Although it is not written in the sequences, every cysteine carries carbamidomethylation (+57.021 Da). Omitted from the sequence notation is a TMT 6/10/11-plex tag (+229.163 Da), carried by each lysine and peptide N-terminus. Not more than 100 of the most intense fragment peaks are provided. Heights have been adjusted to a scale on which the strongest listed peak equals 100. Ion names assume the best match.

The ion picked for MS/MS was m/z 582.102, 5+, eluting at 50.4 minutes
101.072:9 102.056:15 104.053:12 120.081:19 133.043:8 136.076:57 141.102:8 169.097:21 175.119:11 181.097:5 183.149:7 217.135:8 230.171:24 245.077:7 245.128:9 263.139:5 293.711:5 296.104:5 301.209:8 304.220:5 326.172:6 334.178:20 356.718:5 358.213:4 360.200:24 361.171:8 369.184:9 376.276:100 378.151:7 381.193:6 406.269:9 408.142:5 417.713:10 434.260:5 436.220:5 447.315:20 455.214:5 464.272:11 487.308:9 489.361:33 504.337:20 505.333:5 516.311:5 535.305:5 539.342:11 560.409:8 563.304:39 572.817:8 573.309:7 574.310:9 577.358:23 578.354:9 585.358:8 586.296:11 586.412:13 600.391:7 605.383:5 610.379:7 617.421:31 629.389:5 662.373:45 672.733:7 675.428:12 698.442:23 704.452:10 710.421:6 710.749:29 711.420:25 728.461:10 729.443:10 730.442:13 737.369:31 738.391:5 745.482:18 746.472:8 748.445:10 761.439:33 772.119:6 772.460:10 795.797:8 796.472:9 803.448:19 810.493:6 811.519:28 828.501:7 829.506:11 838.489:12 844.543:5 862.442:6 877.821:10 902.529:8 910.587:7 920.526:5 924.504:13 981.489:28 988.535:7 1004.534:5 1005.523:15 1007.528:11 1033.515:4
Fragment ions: 376.28 y1+ +K, 489.36 y2+ +L, 617.42 y3+ +Q, 745.48 y4+ +Q, 844.54 y5+ +V, 434.26 b2+ +GF, 563.30 b3+ +E, 662.37 b4+ +V, 761.44 b5+ +V, 924.50 b6+ +Y, 600.39 y3-NH3+, 728.46 y4-NH3+, 406.27 a2+, 535.31 a3+, 326.17 PID internal, 408.14 DEY internal, 455.21 EPID internal, 101.07 Imm-Q, 102.06 Imm-E, 104.05 Imm-M, 120.08 Imm-F, 133.04 Imm-C(cam), 136.08 Imm-Y, 230.17 whole tag
Proposed peptide: GFEVVYMTEPIDEYCVQQLK
Match confidence: almost certain
Other candidates: none
PTMs: only the fixed ones | Molecular formula: C126[13C]8H206N26[15N]2O39S2 | Matched intensity: 39% | Backbone bonds with an ion: 10 of 19 | Residues the ladder does not order: G1-F2, M7-C15
Probable co-eluting peptide: AYIPEGQR/2 at m/z 581.83, with 175.12 y1+, 360.20 y3+, 464.27 b2+, 577.36 b3+, 586.30 y5+, 803.45 b5+, 862.44 y7+, 988.54 b7+

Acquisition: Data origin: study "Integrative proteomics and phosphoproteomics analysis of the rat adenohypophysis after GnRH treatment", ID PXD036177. The sample was sourced from Rattus norvegicus. Conditions of this sample: material: adenohypophysis; multiplexed conditions: negative control and GnRH (gonadorelin) treated. Digestion enzyme: trypsin. The spectra come from Q Exactive HF, and fragmentation was by HCD.